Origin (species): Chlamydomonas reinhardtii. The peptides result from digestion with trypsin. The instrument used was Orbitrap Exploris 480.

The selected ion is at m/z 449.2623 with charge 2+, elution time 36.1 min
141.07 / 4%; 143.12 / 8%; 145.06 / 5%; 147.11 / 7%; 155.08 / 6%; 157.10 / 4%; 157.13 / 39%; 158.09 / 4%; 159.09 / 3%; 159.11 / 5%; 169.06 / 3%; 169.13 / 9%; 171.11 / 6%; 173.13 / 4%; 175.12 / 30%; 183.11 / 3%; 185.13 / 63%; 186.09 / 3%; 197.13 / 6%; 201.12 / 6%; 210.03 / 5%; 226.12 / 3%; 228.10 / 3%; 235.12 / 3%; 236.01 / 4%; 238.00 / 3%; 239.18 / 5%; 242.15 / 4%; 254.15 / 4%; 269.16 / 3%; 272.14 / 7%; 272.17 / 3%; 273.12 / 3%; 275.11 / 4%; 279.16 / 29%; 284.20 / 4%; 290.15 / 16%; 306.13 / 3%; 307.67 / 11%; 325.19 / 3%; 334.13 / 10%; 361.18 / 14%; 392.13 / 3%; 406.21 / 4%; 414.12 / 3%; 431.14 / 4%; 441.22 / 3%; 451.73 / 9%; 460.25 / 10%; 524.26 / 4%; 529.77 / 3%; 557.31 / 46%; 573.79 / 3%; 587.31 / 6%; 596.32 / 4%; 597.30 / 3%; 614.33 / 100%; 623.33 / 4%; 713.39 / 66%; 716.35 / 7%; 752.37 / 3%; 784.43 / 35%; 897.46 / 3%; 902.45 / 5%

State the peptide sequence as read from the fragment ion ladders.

The precursor m/z of 449.2623 at charge 2+ translates to a neutral mass of 896.510 Da.

y series from the C-terminal end, starting value H2O + H+ (19.018):
y1 175.12: +156.10 = R
y2 290.15: +115.03 = D
y3 361.18: +71.03 = A
y4 460.25: +99.07 = V
y5 557.31: +97.06 = P
y6 614.33: +57.02 = G
y7 713.39: +99.06 = V
y8 784.43: +71.04 = A
From the final y ion to the whole peptide (MH+): 113.09 = L/I

Series: b; read from: N-terminus; start: a proton (1.007):
b2 185.13: +184.12 = possibly A + L/I
b3 284.20: +99.07 = V

Peptide matched to the spectrum: IAVGPVADR, computed mass 896.508 Da. Caveat: nothing in these steps tells L from I.

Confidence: 99%
Annotated peaks: 143.12: int. AV-CO, 155.08: int. GP, 157.10: int. VG, 157.13: a2, 158.09: y1-NH3, 169.13: int. PV-CO, 171.11: int. AV, 175.12: y1, 185.13: b2, 197.13: int. PV, 254.15: int. VGP, 272.14: y2-H2O, 273.12: y2-NH3, 279.16: y5++, 284.20: b3, 290.15: y2, 307.67: y6++, 325.19: int. AVGP, 361.18: y3, 460.25: y4, 557.31: y5, 596.32: y6-H2O, 597.30: y6-NH3, 614.33: y6, 713.39: y7, 784.43: y8